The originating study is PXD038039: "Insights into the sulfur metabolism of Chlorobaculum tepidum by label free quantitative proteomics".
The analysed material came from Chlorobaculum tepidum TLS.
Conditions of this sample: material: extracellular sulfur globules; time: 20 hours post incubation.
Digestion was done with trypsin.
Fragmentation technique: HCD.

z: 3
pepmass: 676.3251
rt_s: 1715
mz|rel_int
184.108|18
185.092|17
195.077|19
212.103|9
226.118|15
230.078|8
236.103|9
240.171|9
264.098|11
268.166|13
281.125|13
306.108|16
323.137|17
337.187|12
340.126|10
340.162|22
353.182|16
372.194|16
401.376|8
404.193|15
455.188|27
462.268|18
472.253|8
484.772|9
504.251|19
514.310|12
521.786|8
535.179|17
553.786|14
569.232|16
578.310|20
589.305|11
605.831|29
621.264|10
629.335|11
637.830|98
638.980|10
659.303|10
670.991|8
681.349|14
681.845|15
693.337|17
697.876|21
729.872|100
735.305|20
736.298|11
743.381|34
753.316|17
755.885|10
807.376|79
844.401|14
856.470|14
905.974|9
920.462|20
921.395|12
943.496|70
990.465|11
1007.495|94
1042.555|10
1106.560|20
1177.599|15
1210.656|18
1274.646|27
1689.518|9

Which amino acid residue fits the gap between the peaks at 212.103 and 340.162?
The two peaks differ by 128.059; this matches glutamine (Q), residue mass 128.059.

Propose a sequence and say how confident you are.
NPQNDPSPAVSLNDQM[+15.9949]KR (0.98)

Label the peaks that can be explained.
y13++ = 729.87; y11++ = 637.83; y8 = 1007.50; y6 = 807.38; y8-CH4SO = 943.50; y6-CH4SO = 743.38; y11-CH4SO++ = 605.83; y11 = 1274.65; internal PQND = 455.19; b3 = 340.16; y13-CH4SO++ = 697.88; y4 = 578.31; y9 = 1106.56; b7-H2O = 735.31; y7 = 920.46; y8++ = 504.25; b2-NH3 = 195.08; y11-CH4SO = 1210.66; a2 = 184.11; b3-NH3 = 323.14; b7 = 753.32; internal PS = 185.09; y5 = 693.34; b5 = 569.23; y6-CH4SO++ = 372.19; internal PSPA = 353.18; internal PQ = 226.12; y6++ = 404.19; y10 = 1177.60; y12++ iso1 = 681.85; y9++ = 553.79; y12++ = 681.35; y15++ = 844.40; internal PAV = 268.17; y4-CH4SO = 514.31; y8-NH3 = 990.47; y10++ = 589.31; y5-CH4SO = 629.34; b2 = 212.10; y8-CH4SO++ = 472.25; y9-CH4SO++ = 521.79; internal ND = 230.08

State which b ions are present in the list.
b2, b3, b5 and b7.